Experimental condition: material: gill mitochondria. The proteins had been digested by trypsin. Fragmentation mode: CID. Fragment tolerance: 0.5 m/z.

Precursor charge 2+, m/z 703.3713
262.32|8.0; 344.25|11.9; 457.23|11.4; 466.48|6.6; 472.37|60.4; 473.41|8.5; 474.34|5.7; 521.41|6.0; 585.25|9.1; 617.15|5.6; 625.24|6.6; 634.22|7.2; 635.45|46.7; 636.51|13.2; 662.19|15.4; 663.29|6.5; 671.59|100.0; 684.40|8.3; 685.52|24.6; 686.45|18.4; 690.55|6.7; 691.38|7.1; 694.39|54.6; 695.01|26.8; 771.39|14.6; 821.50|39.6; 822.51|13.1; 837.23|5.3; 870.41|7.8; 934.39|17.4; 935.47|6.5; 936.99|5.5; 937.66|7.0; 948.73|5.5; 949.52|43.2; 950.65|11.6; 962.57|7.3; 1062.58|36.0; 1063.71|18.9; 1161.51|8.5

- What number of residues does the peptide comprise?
  Peptide length = 11 residues.

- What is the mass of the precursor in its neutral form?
  1404.728 Da, from (m/z − 1.00728) × 2.

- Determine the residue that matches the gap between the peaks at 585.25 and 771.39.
  The residue mass of tryptophan (W) is 186.08, which matches the gap of 186.14.

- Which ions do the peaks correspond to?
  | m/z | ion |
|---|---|
| 262.32 | y2 |
| 344.25 | b3 |
| 457.23 | b4 |
| 466.48 | y7-18(2+) |
| 472.37 | y4 |
| 473.41 | y4 iso1 |
| 585.25 | b5 |
| 635.45 | y5 |
| 636.51 | y5 iso1 |
| 694.39 | prec-18(2+) |
| 771.39 | b6 |
| 821.50 | y6 |
| 822.51 | y6 iso1 |
| 934.39 | b7 |
| 935.47 | b7 iso1 |
| 949.52 | y7 |
| 950.65 | y7 iso1 |
| 1062.58 | y8 |
| 1063.71 | y8 iso1 |
| 1161.51 | y9 |

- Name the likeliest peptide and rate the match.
  M[+15.9949]PVLQWYPISR, 0.99

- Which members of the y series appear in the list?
  y2, y4, y5, y6, y7, y8 and y9.

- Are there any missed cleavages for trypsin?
  None present.